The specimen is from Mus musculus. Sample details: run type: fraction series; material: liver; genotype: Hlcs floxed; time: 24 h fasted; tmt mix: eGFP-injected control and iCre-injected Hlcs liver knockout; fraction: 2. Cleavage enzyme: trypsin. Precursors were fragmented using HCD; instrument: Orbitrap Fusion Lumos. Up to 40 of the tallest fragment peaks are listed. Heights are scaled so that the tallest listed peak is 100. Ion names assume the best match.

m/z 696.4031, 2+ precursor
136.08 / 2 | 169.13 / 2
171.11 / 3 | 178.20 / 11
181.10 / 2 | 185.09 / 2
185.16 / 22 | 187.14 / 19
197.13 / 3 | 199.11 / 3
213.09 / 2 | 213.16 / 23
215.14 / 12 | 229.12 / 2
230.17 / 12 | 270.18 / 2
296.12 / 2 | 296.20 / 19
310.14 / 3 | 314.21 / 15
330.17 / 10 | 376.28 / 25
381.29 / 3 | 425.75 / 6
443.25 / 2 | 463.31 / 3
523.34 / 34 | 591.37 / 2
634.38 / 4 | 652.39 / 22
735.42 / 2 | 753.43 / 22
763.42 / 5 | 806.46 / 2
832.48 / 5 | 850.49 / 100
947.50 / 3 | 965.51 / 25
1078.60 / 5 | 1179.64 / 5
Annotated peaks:
m/z 171.11: int PT-CO
m/z 181.10: int PT-H2O
m/z 185.09: int DP-CO
m/z 185.16: a2+
m/z 187.14: int LT-CO
m/z 197.13: int LT-H2O
m/z 199.11: int PT
m/z 213.09: int DP
m/z 213.16: b2+
m/z 215.14: int LT
m/z 229.12: int ID
m/z 230.17: intact tag
m/z 296.20: b3-H2O+
m/z 314.21: b3+
m/z 330.17: int TID
m/z 376.28: y1+
m/z 425.75: y5++
m/z 443.25: int LTID
m/z 523.34: y2+
m/z 634.38: y3-H2O+
m/z 652.39: y3+
m/z 735.42: y4-H2O+
m/z 753.43: y4+
m/z 832.48: y5-H2O+
m/z 850.49: y5+
m/z 947.50: y6-H2O+
m/z 965.51: y6+
m/z 1078.60: y7+
m/z 1179.64: y8+
Ranking:
#1 VLTIDPTEFK(+229.16): 99%
Elemental formula: C62[13C]4H107N12[15N]O19
Calculated mass: 1390.7911 Da
Matched intensity: 91%
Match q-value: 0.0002
Observed mass: 1390.792 Da
Order taken from the database: V1-L2